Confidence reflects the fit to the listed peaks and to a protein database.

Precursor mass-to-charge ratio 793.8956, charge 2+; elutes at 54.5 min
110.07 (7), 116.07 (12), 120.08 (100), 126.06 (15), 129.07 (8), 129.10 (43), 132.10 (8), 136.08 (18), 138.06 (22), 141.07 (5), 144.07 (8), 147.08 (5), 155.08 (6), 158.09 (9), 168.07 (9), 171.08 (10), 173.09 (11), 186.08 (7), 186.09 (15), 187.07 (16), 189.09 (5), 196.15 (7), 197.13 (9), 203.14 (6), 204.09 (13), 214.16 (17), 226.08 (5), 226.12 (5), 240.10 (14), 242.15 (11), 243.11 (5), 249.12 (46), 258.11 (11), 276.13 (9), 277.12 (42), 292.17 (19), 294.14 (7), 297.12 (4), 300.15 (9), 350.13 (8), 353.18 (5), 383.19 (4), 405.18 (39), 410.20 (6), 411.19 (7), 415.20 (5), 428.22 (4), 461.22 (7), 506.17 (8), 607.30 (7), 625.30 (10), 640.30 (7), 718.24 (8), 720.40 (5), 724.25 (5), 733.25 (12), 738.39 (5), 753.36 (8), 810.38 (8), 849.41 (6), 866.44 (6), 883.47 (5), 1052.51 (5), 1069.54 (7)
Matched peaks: 132.10 y1 +L, 203.14 y2 +A, 720.40 y6, 883.47 y7 +Y, 1069.54 y9 +GE, 277.12 b2 +FE, 405.18 b3 +Q, 300.15 y3-NH3, 428.22 y4-NH3, 866.44 y7-NH3, 1052.51 y9-NH3, 249.12 a2, 350.13 internal GEY, 461.22 internal FQNA, 120.08 imm(F), 136.08 imm(Y)
Peptide matches:
1) FEQLGEYKFQNAL: 0.99
Molecular formula: C74H107N17O22
Calculated mass: 1585.7777 Da
Error: -0.6 ppm
Share of listed intensity explained: 41%
Bonds covered: 7 of 12
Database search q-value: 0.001
Protein: Albumin (ALB, P02768)
Residues: 419-431
Protein's organism: Homo sapiens
Order taken from the database: F1-E2, G5-E6, K8-N11

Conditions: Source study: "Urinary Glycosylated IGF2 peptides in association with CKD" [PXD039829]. In terms of species, the sample is from Homo sapiens. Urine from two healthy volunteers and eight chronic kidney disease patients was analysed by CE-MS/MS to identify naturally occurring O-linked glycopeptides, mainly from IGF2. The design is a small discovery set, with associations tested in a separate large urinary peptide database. Experimental condition: material: urine; method: CE-MS/MS, Orbitrap Velos, positive mode, HCD. The experiment did not involve protease digestion of the sample.